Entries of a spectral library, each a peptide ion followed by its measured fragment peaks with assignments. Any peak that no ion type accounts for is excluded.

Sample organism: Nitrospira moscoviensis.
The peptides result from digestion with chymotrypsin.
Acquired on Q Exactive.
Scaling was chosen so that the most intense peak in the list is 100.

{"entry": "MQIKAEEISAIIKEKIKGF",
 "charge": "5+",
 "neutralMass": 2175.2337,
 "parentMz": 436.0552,
 "mz": [159.077, 166.087, 223.109, 240.135, 242.187, 258.146, 260.107, 272.162, 330.131, 351.204, 353.220, 371.231, 416.750, 425.265, 481.806, 499.329, 573.865, 574.366, 592.387, 617.384, 721.425, 830.411, 849.519],
 "RelativeIntensity": [20, 64, 36, 43, 63, 25, 86, 44, 22, 89, 24, 51, 23, 56, 100, 54, 26, 26, 41, 33, 79, 51, 84],
 "label": ["internal-SA", "y1", "y2", "internal-KE-H2O", "internal-IK", "internal-KE", "b2", "internal-ISA", "internal-AEE", "y3", "internal-IKE-H2O", "internal-IKE", "y7-NH3 2+", "y7 2+", "y8 2+", "internal-IKEK", "y10 2+", "y10 2+ iso1", "y5", "y11 2+", "y6", "b7", "y7"]}
Conf.: confident, 99%

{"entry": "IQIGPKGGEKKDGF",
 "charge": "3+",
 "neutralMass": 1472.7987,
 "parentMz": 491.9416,
 "mz": [102.056, 120.081, 127.087, 155.082, 166.087, 214.155, 223.108, 225.124, 226.155, 242.150, 283.177, 466.231, 483.254, 531.784, 560.295, 594.326, 616.838, 672.353, 837.412],
 "RelativeIntensity": [17, 100, 30, 28, 51, 28, 19, 33, 48, 76, 27, 27, 14, 22, 50, 20, 40, 32, 38],
 "label": ["imm E", "imm F", "internal-GP-CO", "internal-GP", "y1", "a2", "y2", "b2-NH3", "internal-PK", "b2", "internal-GPK", "y4", "y9 2+", "y10 2+", "y11 2+", "y5", "y12 2+", "y13-NH3 2+", "y8"]}
Conf.: confident, 99%

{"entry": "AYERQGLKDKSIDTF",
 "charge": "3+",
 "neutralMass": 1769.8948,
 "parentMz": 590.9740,
 "mz": [136.076, 166.086, 173.129, 189.087, 201.123, 207.113, 217.081, 235.108, 244.130, 249.123, 267.134, 520.257, 595.325, 695.380, 705.336, 752.899, 790.419, 818.417, 946.511, 1061.532],
 "RelativeIntensity": [88, 100, 20, 13, 13, 66, 16, 14, 15, 14, 34, 12, 15, 13, 14, 12, 19, 27, 14, 15],
 "label": ["imm Y", "y1", "internal-SI-CO", "internal-DT-CO", "internal-SI", "a2", "internal-DT", "b2", "internal-KD", "y2-H2O", "y2", "b4", "b10 2+", "b12 2+", "b6", "b13 2+", "a7", "b7", "b8", "b9"]}
Conf.: confident, 99%

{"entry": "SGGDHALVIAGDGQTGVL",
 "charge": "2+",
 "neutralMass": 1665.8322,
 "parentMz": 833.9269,
 "mz": [129.067, 129.103, 157.097, 159.077, 173.056, 185.129, 186.088, 231.170, 244.093, 258.145, 269.125, 287.135, 301.114, 357.180, 454.167, 497.210, 525.205, 620.282, 638.291, 681.331, 709.367, 719.350, 737.359, 850.444, 921.479, 978.506, 1093.524, 1150.547],
 "RelativeIntensity": [10, 57, 16, 24, 10, 11, 15, 14, 15, 22, 14, 11, 17, 8, 13, 12, 42, 9, 68, 10, 11, 10, 100, 70, 40, 11, 16, 16],
 "label": ["internal-AG", "internal-GV-CO", "internal-GV", "internal-TG", "internal-GD", "internal-AL", "internal-GQ", "y2", "internal-AGD", "internal-TGV", "internal-GQT-H2O", "internal-GQT", "internal-DGQ", "internal-IAGD", "b5", "a6", "b6", "b7-H2O", "b7", "b15-H2O 2+", "a8", "b8-H2O", "b8", "b9", "b10", "b11", "b12", "b13"]}
Conf.: confident, 99%

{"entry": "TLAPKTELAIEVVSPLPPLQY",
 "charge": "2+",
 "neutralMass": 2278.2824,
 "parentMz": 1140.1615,
 "mz": [169.097, 183.149, 187.144, 195.113, 197.128, 211.144, 215.139, 226.155, 242.150, 292.130, 293.112, 308.198, 310.139, 339.204, 436.256, 520.277, 569.333, 600.310, 617.331, 640.370, 827.471, 854.500, 914.500, 925.536, 1038.614, 1080.623, 1167.667, 1266.725, 1365.800],
 "RelativeIntensity": [3, 4, 3, 2, 2, 4, 3, 7, 3, 5, 4, 10, 5, 5, 16, 5, 3, 4, 100, 8, 3, 3, 3, 4, 3, 4, 6, 4, 3],
 "label": ["internal-AP", "internal-PL-CO", "a2", "internal-PP", "b2-H2O", "internal-PL", "b2", "internal-PK", "internal-LQ", "y2-H2O", "y2-NH3", "internal-PLP", "y2", "internal-PLQ", "internal-PPLQ", "y4", "internal-PKTEL", "y5-NH3", "y5", "internal-PKTELA", "y7", "b8", "y8", "b9", "b10", "y20-H2O 2+", "b11", "b12", "b13"]}
Conf.: probable, 90%